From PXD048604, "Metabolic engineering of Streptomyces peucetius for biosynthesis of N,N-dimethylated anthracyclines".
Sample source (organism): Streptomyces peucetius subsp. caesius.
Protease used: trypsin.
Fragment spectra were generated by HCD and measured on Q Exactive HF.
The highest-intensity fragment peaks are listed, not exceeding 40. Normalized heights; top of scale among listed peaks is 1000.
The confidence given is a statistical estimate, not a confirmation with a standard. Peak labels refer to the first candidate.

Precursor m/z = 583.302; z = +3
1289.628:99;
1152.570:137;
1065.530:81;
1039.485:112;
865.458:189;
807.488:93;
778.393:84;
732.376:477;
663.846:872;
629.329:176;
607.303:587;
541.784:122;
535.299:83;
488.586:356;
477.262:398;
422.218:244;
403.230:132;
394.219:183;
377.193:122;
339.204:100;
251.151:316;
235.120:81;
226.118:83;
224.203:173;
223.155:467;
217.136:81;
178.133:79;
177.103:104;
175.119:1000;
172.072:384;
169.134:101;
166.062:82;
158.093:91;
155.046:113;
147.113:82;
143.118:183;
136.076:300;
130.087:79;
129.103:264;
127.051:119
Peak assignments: 175.119 -> y1, 663.846 -> y11^2+, 607.303 -> y10^2+, 732.376 -> y12^2+, 223.155 -> internal IH-CO, 477.262 -> y8^2+, 172.072 -> b2, 488.586 -> y12^3+, 251.151 -> internal IH, 422.218 -> b4, 865.458 -> y7-NH3, 394.219 -> a4, 629.329 -> y5, 403.230 -> y3, 541.784 -> y9^2+, 155.046 -> b2-NH3, 158.093 -> y1-NH3, 778.393 -> b14-H2O^2+, 535.299 -> b5, 1065.530 -> y9-NH3
Peptide matches:
1) GNIHIMEAPRPELDR: very strong, 99%
PTMs: none
Theoretical neutral mass: 1746.8835 Da
Bond coverage: 9 of 14
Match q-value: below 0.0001
Order taken from the database: G1-N2, A8-R10, P11-E12, L13-D14